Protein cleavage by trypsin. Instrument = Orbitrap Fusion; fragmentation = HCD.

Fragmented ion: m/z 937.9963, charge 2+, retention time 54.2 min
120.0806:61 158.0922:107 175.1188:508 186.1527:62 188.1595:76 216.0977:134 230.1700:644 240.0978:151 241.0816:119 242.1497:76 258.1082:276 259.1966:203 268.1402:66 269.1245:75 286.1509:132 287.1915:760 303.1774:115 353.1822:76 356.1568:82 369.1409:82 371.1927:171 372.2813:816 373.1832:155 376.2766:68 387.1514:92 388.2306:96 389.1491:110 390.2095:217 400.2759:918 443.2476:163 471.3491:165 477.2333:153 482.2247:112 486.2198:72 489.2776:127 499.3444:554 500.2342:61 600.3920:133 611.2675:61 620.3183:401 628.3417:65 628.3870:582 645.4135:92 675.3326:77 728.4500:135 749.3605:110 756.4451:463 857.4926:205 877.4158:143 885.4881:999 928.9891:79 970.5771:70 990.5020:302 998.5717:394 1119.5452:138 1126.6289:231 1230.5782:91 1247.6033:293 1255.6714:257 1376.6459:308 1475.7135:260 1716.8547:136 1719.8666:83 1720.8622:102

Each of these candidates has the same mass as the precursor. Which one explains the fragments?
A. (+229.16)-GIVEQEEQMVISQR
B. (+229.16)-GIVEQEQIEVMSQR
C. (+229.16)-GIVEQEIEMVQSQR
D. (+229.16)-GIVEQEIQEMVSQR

The answer is (+229.16)-GIVEQEIQEMVSQR, option D. Count of matched b and y ions: 14 for A, 18 for B, 16 for C and 21 for D.

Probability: 99%
Explained peaks:
ion	m/z
y1-NH3+	158.0922
y1+	175.1188
internal SQ	216.0977
whole tag	230.1700
internal EQ-H2O	240.0978
internal IQ	242.1497
internal EQ	258.1082
a1+	259.1966
y2-NH3+	286.1509
b1+	287.1915
y2+	303.1774
internal QEI-H2O	353.1822
internal EQE-H2O	369.1409
internal QEI	371.1927
a2+	372.2813
y3-NH3+	373.1832
internal EQE	387.1514
internal QEM	389.1491
y3+	390.2095
b2+	400.2759
a3+	471.3491
internal VEQE	486.2198
y4+	489.2776
b3+	499.3444
internal EQEI	500.2342
a4+	600.3920
y5+	620.3183
b4+	628.3870
a5+	728.4500
y6+	749.3605
b5+	756.4451
a6+	857.4926
y7+	877.4158
b6+	885.4881
p-H2O++	928.9891
a7+	970.5771
y8+	990.5020
b7+	998.5717
y9+	1119.5452
b8+	1126.6289
y10-NH3+	1230.5782
y10+	1247.6033
b9+	1255.6714
y11+	1376.6459
y12+	1475.7135